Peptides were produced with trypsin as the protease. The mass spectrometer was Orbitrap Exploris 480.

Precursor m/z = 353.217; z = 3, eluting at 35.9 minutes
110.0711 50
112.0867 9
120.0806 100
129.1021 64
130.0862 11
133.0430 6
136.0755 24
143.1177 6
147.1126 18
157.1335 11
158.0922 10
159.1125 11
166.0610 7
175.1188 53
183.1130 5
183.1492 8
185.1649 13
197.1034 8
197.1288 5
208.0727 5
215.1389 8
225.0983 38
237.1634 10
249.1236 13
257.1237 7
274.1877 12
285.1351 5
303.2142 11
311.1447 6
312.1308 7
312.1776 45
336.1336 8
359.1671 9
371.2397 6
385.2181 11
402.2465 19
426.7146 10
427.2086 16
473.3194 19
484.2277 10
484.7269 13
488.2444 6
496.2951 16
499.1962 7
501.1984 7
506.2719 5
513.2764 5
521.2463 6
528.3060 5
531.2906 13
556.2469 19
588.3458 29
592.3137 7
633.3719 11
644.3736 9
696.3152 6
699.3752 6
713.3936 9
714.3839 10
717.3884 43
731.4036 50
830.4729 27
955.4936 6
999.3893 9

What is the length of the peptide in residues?
Residue count: 9.

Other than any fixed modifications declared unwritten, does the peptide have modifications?
No, none to report.

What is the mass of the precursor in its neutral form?
Applying (m/z − 1.00728) × 3 yields 1056.629 Da.

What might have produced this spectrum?
KVLEDGLKR [firm]

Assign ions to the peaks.
immonium R-NH3 112.0867
y1-NH3+ 158.0922
y1+ 175.1188
y4++ 237.1634
y2+ 303.2142
y4+ 473.3194
y5+ 588.3458
y6-H2O+ 699.3752
y6+ 717.3884
y7+ 830.4729

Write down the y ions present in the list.
y1, y2, y4, y5, y6 and y7.

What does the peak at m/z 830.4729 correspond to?
m/z 830.4729: y7+, the last 7 residues (LEDGLKR), charge 1+.

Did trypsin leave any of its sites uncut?
Missed cleavage count: 2; located after K1 and K8.